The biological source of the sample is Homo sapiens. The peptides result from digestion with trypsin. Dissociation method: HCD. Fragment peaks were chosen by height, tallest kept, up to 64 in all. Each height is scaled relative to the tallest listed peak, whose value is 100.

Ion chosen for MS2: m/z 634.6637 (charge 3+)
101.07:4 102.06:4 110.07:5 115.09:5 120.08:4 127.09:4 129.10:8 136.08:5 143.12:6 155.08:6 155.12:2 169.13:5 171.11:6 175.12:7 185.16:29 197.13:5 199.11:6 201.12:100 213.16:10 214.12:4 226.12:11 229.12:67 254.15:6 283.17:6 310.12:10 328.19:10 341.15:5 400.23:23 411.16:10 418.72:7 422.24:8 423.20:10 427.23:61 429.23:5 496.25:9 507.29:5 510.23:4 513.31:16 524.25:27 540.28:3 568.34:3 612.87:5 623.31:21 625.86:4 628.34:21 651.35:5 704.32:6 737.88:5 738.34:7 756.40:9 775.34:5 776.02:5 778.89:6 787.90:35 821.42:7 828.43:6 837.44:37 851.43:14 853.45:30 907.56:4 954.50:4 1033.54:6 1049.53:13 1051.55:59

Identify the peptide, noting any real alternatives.
N[Deamidated]LVTGDHIPTPQDLPQR - 0.99

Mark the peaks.
175.12 y1, 400.23 y3, 513.31 y4, 628.34 y5, 756.40 y6, 853.45 y7, 427.23 y7(2+), 954.50 y8, 1051.55 y9, 651.35 y11(2+), 787.90 y14(2+), 837.44 y15(2+), 229.12 b2, 328.19 b3, 429.23 b4, 738.34 b7, 851.43 b8, 1049.53 b10, 418.72 y7-NH3(2+), 1033.54 y9-H2O, 778.89 y14-H2O(2+), 828.43 y15-H2O(2+), 201.12 a2, 171.11 PT-CO internal, 185.16 LV-CO internal, 199.11 PT internal, 213.16 LV internal, 226.12 PQ internal, 310.12 GDH internal, 341.15 PQD internal, 411.16 TGDH internal, 423.20 GDHI internal, 101.07 Q immonium, 110.07 H immonium

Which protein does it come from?
Alpha-endosulfine (ENSA, O43768), residues 90 to 106.

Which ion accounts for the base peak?
What appears at m/z 201.12 is a2, namely the first 2 residues (NL), charge 1+, minus CO.